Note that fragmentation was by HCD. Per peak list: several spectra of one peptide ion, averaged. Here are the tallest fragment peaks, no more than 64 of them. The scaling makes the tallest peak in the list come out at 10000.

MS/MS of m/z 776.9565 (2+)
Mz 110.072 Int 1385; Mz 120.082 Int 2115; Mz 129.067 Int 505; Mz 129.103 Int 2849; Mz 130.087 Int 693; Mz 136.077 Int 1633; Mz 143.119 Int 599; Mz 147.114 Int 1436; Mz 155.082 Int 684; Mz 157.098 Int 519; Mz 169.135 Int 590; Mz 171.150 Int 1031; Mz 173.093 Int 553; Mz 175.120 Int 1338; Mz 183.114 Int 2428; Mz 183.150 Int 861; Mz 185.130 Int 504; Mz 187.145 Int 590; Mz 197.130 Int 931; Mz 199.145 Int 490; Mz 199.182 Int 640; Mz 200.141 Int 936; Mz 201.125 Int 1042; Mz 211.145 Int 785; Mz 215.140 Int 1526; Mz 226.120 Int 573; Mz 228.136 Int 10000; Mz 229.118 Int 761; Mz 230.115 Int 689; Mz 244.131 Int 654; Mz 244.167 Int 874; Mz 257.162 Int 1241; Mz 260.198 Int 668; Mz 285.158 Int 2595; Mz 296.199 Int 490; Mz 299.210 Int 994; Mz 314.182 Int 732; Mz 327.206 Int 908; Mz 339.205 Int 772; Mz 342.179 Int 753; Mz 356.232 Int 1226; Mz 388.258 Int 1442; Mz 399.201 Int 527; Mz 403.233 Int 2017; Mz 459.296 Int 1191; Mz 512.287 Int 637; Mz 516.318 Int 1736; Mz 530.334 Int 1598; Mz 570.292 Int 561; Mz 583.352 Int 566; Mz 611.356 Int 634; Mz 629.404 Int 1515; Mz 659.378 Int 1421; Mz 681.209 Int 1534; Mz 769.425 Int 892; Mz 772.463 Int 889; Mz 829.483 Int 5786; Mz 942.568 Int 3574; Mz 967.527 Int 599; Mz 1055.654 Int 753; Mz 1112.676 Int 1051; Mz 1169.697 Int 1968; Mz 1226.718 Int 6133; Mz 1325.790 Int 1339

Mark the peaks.
147.114 y1 | 260.198 y2 | 388.258 y4 | 459.296 y5 | 530.334 y6 | 659.378 y7 | 772.463 y8 | 829.483 y9 | 942.568 y10 | 1055.654 y11 | 1112.676 y12 | 1169.697 y13 | 1226.718 y14 | 1325.790 y15 | 129.067 b2 | 228.136 b3 | 327.206 b4 | 611.356 b8 | 129.103 y1-H2O | 130.087 y1-NH3 | 200.141 a3 | 299.210 a4 | 583.352 a8 | 157.098 VG internal | 171.150 VV-CO internal | 185.130 AL internal | 199.145 VV internal | 285.158 GGGL internal

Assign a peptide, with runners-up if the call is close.
GAVVGGGLLGLEAAGALK [0.99]